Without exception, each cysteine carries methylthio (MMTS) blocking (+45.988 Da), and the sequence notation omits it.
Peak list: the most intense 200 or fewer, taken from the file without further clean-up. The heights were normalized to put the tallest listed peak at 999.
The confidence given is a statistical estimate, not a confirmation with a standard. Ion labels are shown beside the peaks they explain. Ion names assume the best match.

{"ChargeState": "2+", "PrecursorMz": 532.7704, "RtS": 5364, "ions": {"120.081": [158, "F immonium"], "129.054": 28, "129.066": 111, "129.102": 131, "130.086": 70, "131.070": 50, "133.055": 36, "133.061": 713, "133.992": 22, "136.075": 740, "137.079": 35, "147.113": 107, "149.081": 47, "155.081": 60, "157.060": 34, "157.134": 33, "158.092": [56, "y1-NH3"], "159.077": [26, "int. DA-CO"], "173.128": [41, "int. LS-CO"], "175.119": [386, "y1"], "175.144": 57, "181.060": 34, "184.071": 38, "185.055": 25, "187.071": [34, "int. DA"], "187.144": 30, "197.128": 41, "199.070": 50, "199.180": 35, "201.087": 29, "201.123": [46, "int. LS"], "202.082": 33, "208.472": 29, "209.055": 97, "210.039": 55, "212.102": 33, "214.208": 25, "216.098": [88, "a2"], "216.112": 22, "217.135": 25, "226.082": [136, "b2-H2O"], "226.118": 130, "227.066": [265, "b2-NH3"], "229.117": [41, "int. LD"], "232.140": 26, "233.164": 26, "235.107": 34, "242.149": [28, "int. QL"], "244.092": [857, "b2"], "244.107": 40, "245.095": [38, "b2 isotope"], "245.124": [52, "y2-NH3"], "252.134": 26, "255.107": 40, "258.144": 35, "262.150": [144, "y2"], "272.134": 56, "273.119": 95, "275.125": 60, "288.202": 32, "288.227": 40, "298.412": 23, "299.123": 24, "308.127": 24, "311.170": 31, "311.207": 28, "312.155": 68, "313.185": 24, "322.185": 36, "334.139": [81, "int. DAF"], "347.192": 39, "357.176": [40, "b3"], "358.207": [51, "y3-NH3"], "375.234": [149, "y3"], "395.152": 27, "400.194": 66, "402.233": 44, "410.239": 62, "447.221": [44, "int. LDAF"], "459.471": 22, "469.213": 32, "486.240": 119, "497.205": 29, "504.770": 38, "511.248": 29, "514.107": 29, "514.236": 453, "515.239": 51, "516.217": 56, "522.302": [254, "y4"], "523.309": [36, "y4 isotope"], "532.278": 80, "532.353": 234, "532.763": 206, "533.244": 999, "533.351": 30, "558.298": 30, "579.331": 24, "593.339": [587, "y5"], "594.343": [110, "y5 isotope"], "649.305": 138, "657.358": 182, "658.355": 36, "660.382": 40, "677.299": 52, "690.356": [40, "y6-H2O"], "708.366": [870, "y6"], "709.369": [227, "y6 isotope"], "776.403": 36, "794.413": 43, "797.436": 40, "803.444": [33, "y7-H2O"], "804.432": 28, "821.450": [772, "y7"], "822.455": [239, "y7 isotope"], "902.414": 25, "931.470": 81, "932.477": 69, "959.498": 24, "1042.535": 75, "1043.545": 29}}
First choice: DQLDAFLSR (99%)
Modified residues: none
Chemical formula: C46H73N13O16
Calculated mass: 1063.5298 Da
Precursor mass error: -3.4 ppm
Share of listed intensity explained: 45%
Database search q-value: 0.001
Source protein: Ribosome biogenesis protein BOP1 homolog (AXG93_1658s1000, A0A176WMT8)
Protein's organism: Marchantia polymorpha
Order not shown by the fragments: D1-Q2
Probable second peptide in the scan: RDQNYPGAIAIHHPNVAEK, 4+, precursor 533.27. Ions: y1 147.113, b2 272.134, y3 347.192, b3 400.194, b4 514.236, y6 657.358, b5 677.299, y7 794.413, b8 902.414, y8 931.470

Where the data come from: Sample from Marchantia polymorpha. The proteins were cleaved with trypsin. Instrument and fragmentation method: Orbitrap Exploris 480, HCD.